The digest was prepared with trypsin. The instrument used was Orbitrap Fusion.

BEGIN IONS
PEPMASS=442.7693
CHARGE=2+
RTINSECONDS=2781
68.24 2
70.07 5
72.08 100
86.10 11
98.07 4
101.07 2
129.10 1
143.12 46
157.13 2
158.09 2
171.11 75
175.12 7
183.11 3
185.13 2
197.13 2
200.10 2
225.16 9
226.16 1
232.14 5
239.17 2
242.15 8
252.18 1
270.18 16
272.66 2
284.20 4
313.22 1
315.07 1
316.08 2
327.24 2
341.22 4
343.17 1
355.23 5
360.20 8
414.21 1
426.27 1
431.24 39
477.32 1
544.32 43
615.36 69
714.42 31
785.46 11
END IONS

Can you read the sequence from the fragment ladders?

Precursor (2+) at m/z 442.7693: neutral mass 883.524 Da.

y ladder, starting at 19.018 for water plus a proton, read from the C-terminus:
y1 175.12: +156.10 = R
y2 232.14: +57.02 = G
y3 360.20: +128.06 = Q
y4 431.24: +71.04 = A
y5 544.32: +113.08 = L/I
y6 615.36: +71.04 = A
y7 714.42: +99.06 = V
y8 785.46: +71.04 = A
The last y ion falls 99.07 short of MH+, which corresponds to V

b ions in order from the N-terminus, measured from a proton (1.007):
b2 171.11: +170.10 = possibly A + V, or G + L/I
b3 270.18: +99.07 = V
b4 341.22: +71.04 = A

For the matched peptide, VAVALAQGR, the calculated mass is 883.524 Da. These steps cannot tell L from I.

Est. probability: 99%
Fragment ions: y(1) at 175.12, y(2) at 232.14, y(3) at 360.20, y(4) at 431.24, y(5) at 544.32, y(5)++ at 272.66, y(6) at 615.36, y(7) at 714.42, y(8) at 785.46, b(2) at 171.11, b(3) at 270.18, b(4) at 341.22, y(1)-NH3 at 158.09, y(3)-NH3 at 343.17, y(4)-NH3 at 414.21, a(2) at 143.12, a(4) at 313.22, int AL-CO at 157.13, int AL at 185.13, int AQ at 200.10, int AVA at 242.15, int VAL at 284.20, int AVAL at 355.23, immonium V at 72.08, immonium L/I at 86.10, immonium Q at 101.07